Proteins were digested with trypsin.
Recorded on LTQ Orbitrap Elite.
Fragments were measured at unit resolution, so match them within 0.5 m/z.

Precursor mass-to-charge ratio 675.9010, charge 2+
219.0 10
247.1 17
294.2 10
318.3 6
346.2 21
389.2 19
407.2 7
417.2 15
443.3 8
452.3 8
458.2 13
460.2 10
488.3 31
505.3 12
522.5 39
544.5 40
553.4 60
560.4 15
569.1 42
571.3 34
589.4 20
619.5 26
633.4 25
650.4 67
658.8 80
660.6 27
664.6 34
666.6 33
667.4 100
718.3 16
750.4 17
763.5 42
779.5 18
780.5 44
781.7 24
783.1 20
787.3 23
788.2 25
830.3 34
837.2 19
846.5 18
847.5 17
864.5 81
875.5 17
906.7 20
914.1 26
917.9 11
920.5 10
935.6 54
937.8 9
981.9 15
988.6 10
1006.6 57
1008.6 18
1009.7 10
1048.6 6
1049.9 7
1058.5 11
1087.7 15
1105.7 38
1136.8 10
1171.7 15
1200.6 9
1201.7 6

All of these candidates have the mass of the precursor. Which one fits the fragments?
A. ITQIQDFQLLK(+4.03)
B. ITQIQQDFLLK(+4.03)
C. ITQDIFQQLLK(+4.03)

ITQDIFQQLLK(+4.03), choice C.

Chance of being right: 99%
Assigned peaks:
b4	458.2
y4	505.3
y9²⁺	569.1
b5	571.3
y10²⁺	619.5
y5	633.4
precursor-H2O²⁺	666.6
b6	718.3
y6	780.5
y6 13C	781.7
b7	846.5
y8	1008.6
y8 13C	1009.7
b9	1087.7
y9	1136.8
b10	1200.6
b10 13C	1201.7